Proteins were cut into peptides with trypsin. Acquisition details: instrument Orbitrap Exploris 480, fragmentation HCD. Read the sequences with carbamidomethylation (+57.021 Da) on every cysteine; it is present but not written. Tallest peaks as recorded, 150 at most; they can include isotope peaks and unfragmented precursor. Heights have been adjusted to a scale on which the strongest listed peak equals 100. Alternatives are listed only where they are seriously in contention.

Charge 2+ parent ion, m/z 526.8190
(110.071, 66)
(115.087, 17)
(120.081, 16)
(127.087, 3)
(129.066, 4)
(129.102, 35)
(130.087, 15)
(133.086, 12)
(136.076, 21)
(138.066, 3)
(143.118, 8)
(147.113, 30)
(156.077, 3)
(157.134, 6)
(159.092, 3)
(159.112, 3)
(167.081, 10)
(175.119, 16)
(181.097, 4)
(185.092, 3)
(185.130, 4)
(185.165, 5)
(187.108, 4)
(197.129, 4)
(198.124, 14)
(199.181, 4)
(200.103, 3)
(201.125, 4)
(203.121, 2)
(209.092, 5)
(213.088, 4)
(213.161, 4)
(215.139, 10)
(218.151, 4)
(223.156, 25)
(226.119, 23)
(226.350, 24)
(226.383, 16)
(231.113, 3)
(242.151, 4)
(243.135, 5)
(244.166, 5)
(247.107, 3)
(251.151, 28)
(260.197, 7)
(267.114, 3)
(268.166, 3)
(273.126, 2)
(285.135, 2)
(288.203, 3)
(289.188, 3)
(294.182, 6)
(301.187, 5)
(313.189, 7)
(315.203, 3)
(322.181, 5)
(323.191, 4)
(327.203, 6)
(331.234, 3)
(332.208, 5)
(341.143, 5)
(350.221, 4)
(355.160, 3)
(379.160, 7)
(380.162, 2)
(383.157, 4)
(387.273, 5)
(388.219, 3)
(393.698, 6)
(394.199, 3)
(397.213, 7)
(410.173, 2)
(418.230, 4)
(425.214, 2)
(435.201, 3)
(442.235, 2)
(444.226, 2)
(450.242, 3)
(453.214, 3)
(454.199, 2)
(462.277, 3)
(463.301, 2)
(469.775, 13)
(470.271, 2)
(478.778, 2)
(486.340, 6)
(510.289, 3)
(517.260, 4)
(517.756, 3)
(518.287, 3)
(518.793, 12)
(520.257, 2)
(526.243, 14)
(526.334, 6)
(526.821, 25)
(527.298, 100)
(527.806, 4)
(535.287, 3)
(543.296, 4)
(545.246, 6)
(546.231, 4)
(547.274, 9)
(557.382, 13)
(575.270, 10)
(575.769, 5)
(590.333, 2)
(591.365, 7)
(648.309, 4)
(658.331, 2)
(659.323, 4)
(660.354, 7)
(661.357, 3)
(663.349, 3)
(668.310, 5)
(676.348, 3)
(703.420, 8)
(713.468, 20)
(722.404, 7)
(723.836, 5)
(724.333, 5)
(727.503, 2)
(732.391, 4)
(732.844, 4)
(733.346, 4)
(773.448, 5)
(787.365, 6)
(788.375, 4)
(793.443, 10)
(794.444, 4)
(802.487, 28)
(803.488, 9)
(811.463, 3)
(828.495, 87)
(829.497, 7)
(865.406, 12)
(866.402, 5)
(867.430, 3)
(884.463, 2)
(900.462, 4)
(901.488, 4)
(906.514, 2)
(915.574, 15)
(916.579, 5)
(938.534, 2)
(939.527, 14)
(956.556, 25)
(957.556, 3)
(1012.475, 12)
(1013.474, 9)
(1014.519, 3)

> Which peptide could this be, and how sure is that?
HLVLQMALK (prob. 99%)

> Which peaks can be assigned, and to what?
y1 147.113 | y2 260.197 | y3 331.234 | y4 462.277 | y5 590.333 | y6 703.420 | y7 802.487 | y8 915.574 | b2 251.151 | b3 350.221 | b4 463.301 | b5 591.365 | b6 722.404 | b7 793.443 | y1-H2O 129.102 | y1-NH3 130.087 | b3-H2O 332.208 | b7-H2O(2+) 388.219 | a2 223.156 | p(2+) 526.821 | imm. H 110.071 | b7 13C 794.444 | y7 13C 803.488 | y8 13C 916.579
Apparently also in the isolation window: QPAEHLQLLEEAAK (3+), giving y2 218.151 | b2 226.119 | y3 289.188 | y4 418.230 | y5 547.274 | b6 676.348 | y7 773.448